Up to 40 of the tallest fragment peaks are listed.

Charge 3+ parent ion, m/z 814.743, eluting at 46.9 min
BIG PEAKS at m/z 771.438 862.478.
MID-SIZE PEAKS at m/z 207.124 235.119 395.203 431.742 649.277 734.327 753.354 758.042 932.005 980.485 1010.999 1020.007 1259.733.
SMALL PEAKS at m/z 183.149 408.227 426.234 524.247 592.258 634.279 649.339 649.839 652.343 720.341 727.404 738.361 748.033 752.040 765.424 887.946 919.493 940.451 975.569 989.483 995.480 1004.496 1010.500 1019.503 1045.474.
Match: GIPHSASPVSPDGVQIPLKEYGR + a calcium ion in place of two protons (+37.947 Da) (site open)
Est. probability: 40%
Neutral mass: 2441.207 Da
Identified fragments: 395.203 -> y3, 431.742 -> y7++, 524.247 -> y4, 592.258 -> b12++, 652.343 -> y5, 734.327 -> b15++, 758.042 -> y21+++, 765.424 -> y6, 862.478 -> y7, 887.946 -> y16-H2O++, 940.451 -> y17++, 975.569 -> y8, 1010.500 -> y19-H2O++, 1010.999 -> y19-NH3++, 1019.503 -> y19++, 1020.007 -> y19++ 13C

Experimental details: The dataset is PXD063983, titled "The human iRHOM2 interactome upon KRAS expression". Material from Homo sapiens was analysed. Recorded for this sample: material: cells (anti-HA immunoprecipitate); genotype: HA-iRhom2 wild type; treatment: KRAS G12V expression; medium: DMEM high glucose with 10% FBS; extract: anti-HA pull-down, on-bead tryptic digest. The digest was prepared with trypsin. The mass spectrometer used was Q Exactive, with HCD as the fragmentation method.